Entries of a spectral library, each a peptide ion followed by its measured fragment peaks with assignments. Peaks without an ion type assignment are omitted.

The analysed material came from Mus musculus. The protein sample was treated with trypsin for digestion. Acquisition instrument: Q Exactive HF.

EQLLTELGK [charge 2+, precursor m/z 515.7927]
84.04, Intensität 26 imm(E-H2O)
84.08, Intensität 13 imm(K-NH3)
86.10, Intensität 100 imm(L/I)
102.06, Intensität 19 a1+
129.10, Intensität 18 y1-H2O+
130.09, Intensität 8 y1-NH3+
147.11, Intensität 17 y1+
186.12, Intensität 7 y2-H2O+
204.13, Intensität 27 y2+
231.10, Intensität 8 int. TE
240.10, Intensität 38 b2-H2O+
258.11, Intensität 17 b2+
317.22, Intensität 28 y3+
344.18, Intensität 8 int. LTE
353.18, Intensität 19 b3-H2O+
428.25, Intensität 21 y4-H2O+
446.26, Intensität 73 y4+
547.31, Intensität 49 y5+
660.39, Intensität 35 y6+
773.48, Intensität 27 y7+
Confidence: 99%

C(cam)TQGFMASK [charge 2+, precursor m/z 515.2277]
74.06, Intensität 17 imm(T)
84.04, Intensität 28 imm(Q-NH3)
84.08, Intensität 32 imm(K-NH3)
101.07, Intensität 45 imm(Q)
104.05, Intensität 20 imm(M)
129.10, Intensität 46 y1-H2O+
130.09, Intensität 21 y1-NH3+
133.04, Intensität 93 a1+
147.11, Intensität 37 y1+
186.09, Intensität 14 int. QG
216.13, Intensität 17 y2-H2O+
234.09, Intensität 84 a2+
234.14, Intensität 74 y2+
244.07, Intensität 25 b2-H2O+
262.09, Intensität 37 b2+
305.18, Intensität 61 y3+
333.16, Intensität 14 int. QGF
336.14, Intensität 18 int. GFM
372.13, Intensität 18 b3-H2O+
436.22, Intensität 39 y4+
447.17, Intensität 27 b4+
583.29, Intensität 25 y5+
640.31, Intensität 100 y6+
750.36, Intensität 23 y7-H2O+
751.35, Intensität 70 y7-NH3+
768.37, Intensität 39 y7+
869.42, Intensität 31 y8+
Confidence: 99%